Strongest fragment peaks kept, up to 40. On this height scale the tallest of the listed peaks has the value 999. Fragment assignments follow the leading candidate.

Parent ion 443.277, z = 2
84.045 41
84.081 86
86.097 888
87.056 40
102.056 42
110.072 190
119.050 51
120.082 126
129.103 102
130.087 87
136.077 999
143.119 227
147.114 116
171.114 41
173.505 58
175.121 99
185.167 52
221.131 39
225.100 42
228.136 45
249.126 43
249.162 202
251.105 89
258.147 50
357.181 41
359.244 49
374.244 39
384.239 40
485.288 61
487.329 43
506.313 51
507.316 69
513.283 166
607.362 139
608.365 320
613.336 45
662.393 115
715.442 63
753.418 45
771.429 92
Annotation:
  147.114 y_1
  715.442 y_6
  171.114 b_2
  129.103 y_1-H2O
  130.087 y_1-NH3
  143.119 a_2
  84.045 E-H2O immonium
  84.081 K-NH3 immonium
  86.097 L/I immonium
  87.056 N immonium
  102.056 E immonium
Best candidate: GLELNLVK (prob. 0.85)
Modified residues: none
Calculated monoisotopic mass: 884.5331 Da
Share of listed intensity explained: 34%
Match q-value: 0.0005
Protein: Cyclin-dependent protein kinase PHO85 (PHO85, P17157)
Protein positions: 104-111

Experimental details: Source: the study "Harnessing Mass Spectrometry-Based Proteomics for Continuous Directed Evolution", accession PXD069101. The sample was taken from Saccharomyces cerevisiae. The digest was prepared with trypsin. The experiment used HCD for fragmentation.